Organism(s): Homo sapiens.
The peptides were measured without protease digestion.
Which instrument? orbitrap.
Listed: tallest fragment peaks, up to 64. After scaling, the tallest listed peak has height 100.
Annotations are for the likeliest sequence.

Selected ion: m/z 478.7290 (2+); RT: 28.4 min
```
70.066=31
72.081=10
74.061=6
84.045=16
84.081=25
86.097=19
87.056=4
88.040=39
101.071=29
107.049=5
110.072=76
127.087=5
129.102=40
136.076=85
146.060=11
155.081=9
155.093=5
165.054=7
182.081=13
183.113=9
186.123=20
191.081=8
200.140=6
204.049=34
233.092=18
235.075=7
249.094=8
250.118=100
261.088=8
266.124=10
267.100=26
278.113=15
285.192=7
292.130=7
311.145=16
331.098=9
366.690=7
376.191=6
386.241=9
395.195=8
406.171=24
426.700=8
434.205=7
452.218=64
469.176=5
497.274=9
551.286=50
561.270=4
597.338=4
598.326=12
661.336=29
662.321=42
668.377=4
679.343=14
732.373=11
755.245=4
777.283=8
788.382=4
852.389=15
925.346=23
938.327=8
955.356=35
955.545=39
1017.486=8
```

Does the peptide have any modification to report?
Yes. The peptide carries the following: oxidation on M8.

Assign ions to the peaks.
{"y2": 267.100, "y3": 395.195, "y4": 452.218, "y5": 551.286, "y6": 679.343, "b2": 278.113, "b3": 406.171, "y4-H2O": 434.205, "y6-H2O": 661.336, "y6-NH3": 662.321, "b2-NH3": 261.088, "a1": 87.056, "a2": 250.118, "internal GK": 186.123, "internal VGK": 285.192, "internal YQ": 292.130, "internal VGKT": 386.241, "immonium V": 72.081, "immonium T": 74.061, "immonium Q-NH3": 84.045, "immonium K-NH3": 84.081, "immonium Q": 101.071, "immonium Y": 136.076}

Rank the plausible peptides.
NYQVGKTM[Oxidation]
Confidence: 0.99